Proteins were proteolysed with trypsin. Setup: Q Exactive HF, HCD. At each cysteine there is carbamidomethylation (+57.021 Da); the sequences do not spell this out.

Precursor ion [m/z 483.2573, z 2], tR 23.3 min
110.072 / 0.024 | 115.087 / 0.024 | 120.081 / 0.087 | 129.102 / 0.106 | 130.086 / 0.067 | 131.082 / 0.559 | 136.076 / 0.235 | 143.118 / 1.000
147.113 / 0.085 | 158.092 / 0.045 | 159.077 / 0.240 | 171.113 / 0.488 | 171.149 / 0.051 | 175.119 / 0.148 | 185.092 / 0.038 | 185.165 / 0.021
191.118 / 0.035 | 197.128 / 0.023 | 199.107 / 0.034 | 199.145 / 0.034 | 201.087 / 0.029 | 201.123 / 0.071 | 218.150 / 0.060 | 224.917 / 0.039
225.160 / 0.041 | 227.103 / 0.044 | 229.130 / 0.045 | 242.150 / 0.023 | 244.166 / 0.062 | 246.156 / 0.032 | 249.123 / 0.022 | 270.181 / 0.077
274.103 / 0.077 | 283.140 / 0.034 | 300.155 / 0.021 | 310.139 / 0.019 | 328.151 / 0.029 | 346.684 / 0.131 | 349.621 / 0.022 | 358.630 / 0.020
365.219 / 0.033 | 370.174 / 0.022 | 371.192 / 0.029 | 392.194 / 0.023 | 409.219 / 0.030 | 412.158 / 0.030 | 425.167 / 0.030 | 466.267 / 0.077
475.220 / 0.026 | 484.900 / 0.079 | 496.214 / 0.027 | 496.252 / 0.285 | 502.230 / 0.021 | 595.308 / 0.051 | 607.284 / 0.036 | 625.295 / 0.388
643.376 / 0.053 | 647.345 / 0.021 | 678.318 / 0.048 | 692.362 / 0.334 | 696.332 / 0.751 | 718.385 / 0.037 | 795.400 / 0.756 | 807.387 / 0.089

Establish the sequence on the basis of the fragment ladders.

For the precursor at m/z 483.2573 in charge state 2+, the neutral mass is 964.500 Da.

y ladder, read from the C-terminal end, beginning with water plus a proton (19.018):
y1 175.119: +156.101 = R
y2 246.156: +71.037 = A
y3 409.219: +163.063 = Y
y4 496.252: +87.033 = S
y5 625.295: +129.043 = E
y6 696.332: +71.037 = A
y7 795.400: +99.068 = V
Beyond the last y ion, up to the whole peptide (MH+): 170.11 = a mass that would fit A + V, or G + L/I

From the N-terminus, the b series, with one proton (1.007) as its origin:
b2 171.113: +170.106 = a mass that would fit A + V, or G + L/I
b3 270.181: +99.068 = V

Reading, N- to C-terminus: <170.106>VAESYAR (unresolved stretches are given as masses).

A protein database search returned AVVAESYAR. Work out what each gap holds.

170.106: AV, 170.106 by calculation
Whole peptide: calculated 964.498 Da, measured 964.500.

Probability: 0.99
Marked peaks: 136.076 -> immonium Y, 143.118 -> a2, 158.092 -> y1-NH3, 171.113 -> b2, 171.149 -> internal VV-CO, 175.119 -> y1, 199.145 -> internal VV, 201.087 -> internal AE, 229.130 -> y2-NH3, 246.156 -> y2, 270.181 -> b3, 300.155 -> internal VAE, 392.194 -> y3-NH3, 409.219 -> y3, 496.252 -> y4, 607.284 -> y5-H2O, 625.295 -> y5, 678.318 -> y6-H2O, 696.332 -> y6, 795.400 -> y7